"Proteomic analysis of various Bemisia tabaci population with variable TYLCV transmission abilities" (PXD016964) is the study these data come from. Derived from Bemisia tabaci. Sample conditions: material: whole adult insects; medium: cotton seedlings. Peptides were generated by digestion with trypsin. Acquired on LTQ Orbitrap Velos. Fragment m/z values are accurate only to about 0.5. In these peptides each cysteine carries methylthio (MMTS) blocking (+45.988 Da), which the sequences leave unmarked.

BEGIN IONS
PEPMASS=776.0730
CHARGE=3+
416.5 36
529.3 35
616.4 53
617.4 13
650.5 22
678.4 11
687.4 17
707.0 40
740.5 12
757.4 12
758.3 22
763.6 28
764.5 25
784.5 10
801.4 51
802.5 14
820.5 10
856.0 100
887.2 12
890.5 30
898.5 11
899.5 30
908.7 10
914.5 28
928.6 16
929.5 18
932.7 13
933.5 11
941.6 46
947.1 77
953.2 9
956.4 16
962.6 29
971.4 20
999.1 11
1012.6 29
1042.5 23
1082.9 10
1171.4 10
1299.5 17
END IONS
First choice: ELSDPSQTIAEAGILNASLLQR
Conf.: probable, 90%
Calculated mass: 2325.2176 Da
Precursor error: -8.8 ppm
Cleavages seen: 13 of 21
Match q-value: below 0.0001
From protein: Uncharacterized protein (BEMITA_LOCUS12405, A0A9P0F686)
Measured neutral mass: 2325.197 Da
Order taken from the database: E1-S3, P5-Q7, T8-I9, A10-E11, A12-G13, Q21-R22
Labelled peaks:
- b17^2+, 856.0
- b19-H2O^2+, 947.1
- y5, 616.4
- y7, 801.4
- y18^2+, 941.6
- b14^2+, 707.0
- y3, 416.5
- y4, 529.3
- b18-H2O^2+, 890.5
- b18^2+, 899.5
- b20^2+, 1012.6
- y8, 914.5
- b15^2+, 763.6
- b10 or y20^2+, 1042.5
- b13^2+, 650.5
- b9, 971.4
- b13, 1299.5
- y6, 687.4
- b19^2+, 956.4
- y7 M+1, 802.5
- y18-H2O^2+, 932.7
- y5 M+1, 617.4
- b7, 757.4
- y13^2+, 678.4
- y19^2+, 999.1
- b11, 1171.4
- y7-NH3, 784.5
- b16^2+, 820.5